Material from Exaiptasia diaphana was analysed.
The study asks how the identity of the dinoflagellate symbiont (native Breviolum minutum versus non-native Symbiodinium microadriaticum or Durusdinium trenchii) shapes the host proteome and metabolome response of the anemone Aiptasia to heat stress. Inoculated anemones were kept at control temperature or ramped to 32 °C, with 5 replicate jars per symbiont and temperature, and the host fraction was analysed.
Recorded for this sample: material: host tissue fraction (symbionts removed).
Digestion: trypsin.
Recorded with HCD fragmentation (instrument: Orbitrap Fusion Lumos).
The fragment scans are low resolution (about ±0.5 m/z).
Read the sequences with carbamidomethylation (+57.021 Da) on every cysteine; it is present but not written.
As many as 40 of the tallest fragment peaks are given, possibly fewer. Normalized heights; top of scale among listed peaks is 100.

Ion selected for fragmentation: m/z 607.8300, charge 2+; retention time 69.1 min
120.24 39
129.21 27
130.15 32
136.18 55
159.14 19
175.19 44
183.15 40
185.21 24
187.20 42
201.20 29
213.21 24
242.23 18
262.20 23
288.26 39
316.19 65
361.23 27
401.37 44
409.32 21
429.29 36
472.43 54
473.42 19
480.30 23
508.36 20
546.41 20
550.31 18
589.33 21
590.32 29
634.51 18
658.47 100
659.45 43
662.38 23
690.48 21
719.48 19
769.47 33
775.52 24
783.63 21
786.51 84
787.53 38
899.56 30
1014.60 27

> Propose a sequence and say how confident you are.
[Acetyl]-SADLQWAIIR
Conf.: 0.99

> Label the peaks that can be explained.
130.15: b1, 159.14: Imm-W, 175.19: y1, 183.15: b2-18, 201.20: b2, 288.26: y2, 316.19: b3, 401.37: y3, 429.29: b4, 472.43: y4, 473.42: y4+i, 658.47: y5, 659.45: y5+i, 786.51: y6, 787.53: y6+i, 899.56: y7, 1014.60: y8

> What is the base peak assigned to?
It is y5 at m/z 658.47: the last 5 residues (WAIIR), charge 1+.